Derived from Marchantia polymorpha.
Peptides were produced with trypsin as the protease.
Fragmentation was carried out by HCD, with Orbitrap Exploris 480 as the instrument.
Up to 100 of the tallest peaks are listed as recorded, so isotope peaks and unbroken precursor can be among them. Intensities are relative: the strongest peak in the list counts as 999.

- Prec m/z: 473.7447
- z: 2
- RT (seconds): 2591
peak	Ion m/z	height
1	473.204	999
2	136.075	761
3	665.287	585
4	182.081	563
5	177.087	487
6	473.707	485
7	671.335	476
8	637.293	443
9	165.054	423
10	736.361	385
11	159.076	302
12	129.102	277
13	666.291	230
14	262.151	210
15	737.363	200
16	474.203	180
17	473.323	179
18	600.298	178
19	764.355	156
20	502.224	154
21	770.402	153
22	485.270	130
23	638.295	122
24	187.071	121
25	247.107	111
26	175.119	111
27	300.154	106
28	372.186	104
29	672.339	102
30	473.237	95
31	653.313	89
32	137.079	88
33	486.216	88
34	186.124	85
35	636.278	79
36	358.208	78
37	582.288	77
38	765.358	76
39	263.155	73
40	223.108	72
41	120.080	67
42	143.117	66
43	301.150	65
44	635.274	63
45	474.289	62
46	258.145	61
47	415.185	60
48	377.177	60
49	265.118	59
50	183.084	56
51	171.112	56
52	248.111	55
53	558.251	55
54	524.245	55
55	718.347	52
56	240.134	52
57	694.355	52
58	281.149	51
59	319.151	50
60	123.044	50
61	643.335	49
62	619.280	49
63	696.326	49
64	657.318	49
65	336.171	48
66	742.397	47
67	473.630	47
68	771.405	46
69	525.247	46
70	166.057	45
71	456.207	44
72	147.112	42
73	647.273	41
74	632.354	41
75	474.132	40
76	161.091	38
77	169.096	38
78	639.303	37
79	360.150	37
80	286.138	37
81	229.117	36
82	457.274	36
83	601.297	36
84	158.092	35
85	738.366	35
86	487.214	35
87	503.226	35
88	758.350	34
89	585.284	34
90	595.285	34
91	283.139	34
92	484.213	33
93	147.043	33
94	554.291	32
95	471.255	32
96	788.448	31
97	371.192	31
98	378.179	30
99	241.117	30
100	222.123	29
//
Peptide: GKDALDAVAS (firm)
PTMs: none
Theoretical neutral mass: 945.4767 Da
Explained intensity: 22%
Backbone bonds with an ion: 7 of 9
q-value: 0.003
Precursor neutral mass: 945.475 Da
Labelled peaks: y2-H2O+ 159.08 | b2-NH3+ 169.10 | y2+ 177.09 | b2+ 186.12 | y3-H2O+ 258.15 | b3-H2O+ 283.14 | DAV internal 286.14 | DAL internal 300.15 | b3+ 301.15 | b7++ 336.17 | ALDA internal 371.19 | b4+ 372.19 | DALD internal 415.19 | a5+ 457.27 | b5+ 485.27 | b6-H2O+ 582.29 | b6+ 600.30 | b6+ M+1 601.30 | a7+ 643.34 | b7+ 671.34 | b7+ M+1 672.34 | b8+ 770.40 | b8+ M+1 771.41